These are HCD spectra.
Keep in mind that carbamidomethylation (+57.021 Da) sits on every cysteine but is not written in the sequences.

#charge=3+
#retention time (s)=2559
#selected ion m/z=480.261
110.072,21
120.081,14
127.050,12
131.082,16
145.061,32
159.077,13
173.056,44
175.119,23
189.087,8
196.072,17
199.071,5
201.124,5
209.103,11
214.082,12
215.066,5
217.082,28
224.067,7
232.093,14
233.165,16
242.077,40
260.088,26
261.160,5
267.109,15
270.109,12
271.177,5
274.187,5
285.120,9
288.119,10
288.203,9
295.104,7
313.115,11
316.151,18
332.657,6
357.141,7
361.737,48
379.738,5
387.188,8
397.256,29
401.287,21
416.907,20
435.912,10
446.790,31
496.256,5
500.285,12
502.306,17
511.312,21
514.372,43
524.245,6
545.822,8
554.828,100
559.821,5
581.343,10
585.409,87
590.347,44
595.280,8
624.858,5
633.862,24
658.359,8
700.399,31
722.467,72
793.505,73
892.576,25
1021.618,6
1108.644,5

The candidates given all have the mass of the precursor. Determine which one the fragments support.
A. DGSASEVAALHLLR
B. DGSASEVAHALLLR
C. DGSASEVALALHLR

The answer is B, DGSASEVAHALLLR.

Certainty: high
Interpreted peaks: imm. H = 110.072 | SA-CO internal = 131.082 | a2 = 145.061 | SA internal = 159.077 | b2 = 173.056 | y1 = 175.119 | SE-CO internal = 189.087 | SE-H2O internal = 199.071 | AH internal = 209.103 | SE internal = 217.082 | a3 = 232.093 | b3-H2O = 242.077 | b3 = 260.088 | ASE-H2O internal = 270.109 | y2-NH3 = 271.177 | ASE internal = 288.119 | y2 = 288.203 | b4-H2O = 313.115 | SEV internal = 316.151 | y6^2+ = 361.737 | ASEV internal = 387.188 | y7^2+ = 397.256 | y3 = 401.287 | y8^2+ = 446.790 | y9-H2O^2+ = 502.306 | y9^2+ = 511.312 | y4 = 514.372 | y10-H2O^2+ = 545.822 | y10^2+ = 554.828 | y11-H2O^2+ = 581.343 | y5 = 585.409 | y11^2+ = 590.347 | y12-H2O^2+ = 624.858 | y12^2+ = 633.862 | y6 = 722.467 | y7 = 793.505 | y8 = 892.576 | y9 = 1021.618 | y10 = 1108.644